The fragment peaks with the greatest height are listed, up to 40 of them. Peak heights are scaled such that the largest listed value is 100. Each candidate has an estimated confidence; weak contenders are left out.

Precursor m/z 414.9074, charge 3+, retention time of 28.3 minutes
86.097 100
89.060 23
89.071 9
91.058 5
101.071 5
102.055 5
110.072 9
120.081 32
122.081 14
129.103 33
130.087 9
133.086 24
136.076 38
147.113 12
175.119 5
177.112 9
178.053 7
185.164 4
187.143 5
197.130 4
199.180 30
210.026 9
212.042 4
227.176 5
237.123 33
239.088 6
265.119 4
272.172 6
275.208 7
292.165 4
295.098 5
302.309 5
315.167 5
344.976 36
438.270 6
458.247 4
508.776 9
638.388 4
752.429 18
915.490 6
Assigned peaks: 147.113 y1, 275.208 y2, 438.270 y3, 638.388 y5, 752.429 y6, 915.490 y7, 458.247 y7^2, 508.776 y8^2, 227.176 b2, 129.103 y1-18, 130.087 y1-17, 199.180 a2, 237.123 internal TY-28, 265.119 internal TY, 292.165 internal YK, 315.167 internal NSL, 86.097 imm(L/I), 136.076 imm(Y)
ID: LLTYNSLYKK [0.99]
Chemical formula: C59H95N13O16; Mass error: -1.3 ppm; Share of listed intensity explained: 59%; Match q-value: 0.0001

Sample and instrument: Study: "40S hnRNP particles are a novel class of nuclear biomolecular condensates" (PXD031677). The sample under study is from Homo sapiens. Digestion protease: trypsin.